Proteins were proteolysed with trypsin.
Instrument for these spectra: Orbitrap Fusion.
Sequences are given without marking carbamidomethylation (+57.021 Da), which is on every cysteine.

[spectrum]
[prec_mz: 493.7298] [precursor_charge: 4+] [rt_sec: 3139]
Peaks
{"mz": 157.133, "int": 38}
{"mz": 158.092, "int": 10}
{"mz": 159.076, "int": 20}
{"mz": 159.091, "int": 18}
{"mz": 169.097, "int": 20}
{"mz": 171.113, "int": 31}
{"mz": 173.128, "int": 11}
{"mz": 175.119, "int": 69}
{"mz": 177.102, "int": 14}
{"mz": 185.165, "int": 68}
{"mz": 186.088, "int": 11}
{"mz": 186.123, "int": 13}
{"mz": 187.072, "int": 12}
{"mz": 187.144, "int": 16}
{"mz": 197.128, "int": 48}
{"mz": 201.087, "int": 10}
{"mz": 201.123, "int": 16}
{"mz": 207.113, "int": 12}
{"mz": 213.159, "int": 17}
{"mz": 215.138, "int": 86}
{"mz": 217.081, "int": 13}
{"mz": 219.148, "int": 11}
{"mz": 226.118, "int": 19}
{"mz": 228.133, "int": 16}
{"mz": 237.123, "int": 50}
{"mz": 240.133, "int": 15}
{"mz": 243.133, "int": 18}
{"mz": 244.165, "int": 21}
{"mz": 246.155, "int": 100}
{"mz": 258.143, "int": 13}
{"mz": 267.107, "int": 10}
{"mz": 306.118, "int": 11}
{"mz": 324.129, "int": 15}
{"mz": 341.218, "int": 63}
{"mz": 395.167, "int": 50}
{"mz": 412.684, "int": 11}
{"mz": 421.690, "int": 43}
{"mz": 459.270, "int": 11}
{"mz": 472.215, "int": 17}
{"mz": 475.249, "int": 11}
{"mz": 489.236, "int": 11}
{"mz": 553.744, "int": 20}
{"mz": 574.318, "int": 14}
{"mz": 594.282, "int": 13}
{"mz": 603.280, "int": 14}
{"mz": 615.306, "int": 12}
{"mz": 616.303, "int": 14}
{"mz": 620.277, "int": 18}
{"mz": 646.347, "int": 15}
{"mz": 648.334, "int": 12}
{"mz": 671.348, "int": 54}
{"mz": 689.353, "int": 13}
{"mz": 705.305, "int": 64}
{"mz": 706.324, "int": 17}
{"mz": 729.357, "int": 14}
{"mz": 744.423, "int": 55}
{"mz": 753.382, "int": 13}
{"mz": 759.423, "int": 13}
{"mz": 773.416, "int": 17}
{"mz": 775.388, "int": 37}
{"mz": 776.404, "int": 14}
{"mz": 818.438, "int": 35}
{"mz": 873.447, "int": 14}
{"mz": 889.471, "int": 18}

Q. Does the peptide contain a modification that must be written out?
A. No, none.

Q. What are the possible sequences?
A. {"EHGAPAGFVYTHSEQDAR": 0.99}

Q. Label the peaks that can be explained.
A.
* 175.119 = y1
* 246.155 = y2
* 489.236 = y4
* 421.690 = y7^2
* 472.215 = y8^2
* 553.744 = y9^2
* 603.280 = y10^2
* 267.107 = b2
* 324.129 = b3
* 395.167 = b4
* 620.277 = b7
* 158.092 = y1-17
* 412.684 = y7-18^2
* 306.118 = b3-18
* 226.118 = internal GAP
* 240.133 = internal APA

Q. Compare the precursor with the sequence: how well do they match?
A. Calculated m/z: 493.7291; error: +1.5 ppm.